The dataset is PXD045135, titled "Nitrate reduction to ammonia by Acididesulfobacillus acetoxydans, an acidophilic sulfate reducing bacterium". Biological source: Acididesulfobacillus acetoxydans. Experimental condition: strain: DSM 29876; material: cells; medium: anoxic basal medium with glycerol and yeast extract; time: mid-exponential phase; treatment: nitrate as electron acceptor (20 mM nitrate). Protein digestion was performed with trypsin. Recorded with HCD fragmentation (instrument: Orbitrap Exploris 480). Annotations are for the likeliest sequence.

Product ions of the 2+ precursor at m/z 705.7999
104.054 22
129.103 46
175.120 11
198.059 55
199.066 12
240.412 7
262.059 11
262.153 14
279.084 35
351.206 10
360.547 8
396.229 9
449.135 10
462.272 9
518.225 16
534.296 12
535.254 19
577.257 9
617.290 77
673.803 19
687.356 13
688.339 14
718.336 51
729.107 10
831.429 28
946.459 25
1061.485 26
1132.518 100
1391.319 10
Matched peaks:
m/z 104.054: imm. M
m/z 175.120: y1
m/z 262.153: y2
m/z 279.084: b2
m/z 449.135: internal M(ox)ADD
m/z 617.290: y5
m/z 673.803: precursor-CH4SO^2
m/z 718.336: y6
m/z 831.429: y7
m/z 946.459: y8
m/z 1061.485: y9
m/z 1132.518: y10
Peptide: MM(ox)ADDLTPEESR [75%] or M(ox)MADDLTPEESR [25%]
Positional isomers that this scan does not fully resolve.
Source protein: Mycofactocin maturase MftC (DEACI_2419, A0A8S0WYZ7); Location: 220-231; Precursor neutral mass: 1409.585 Da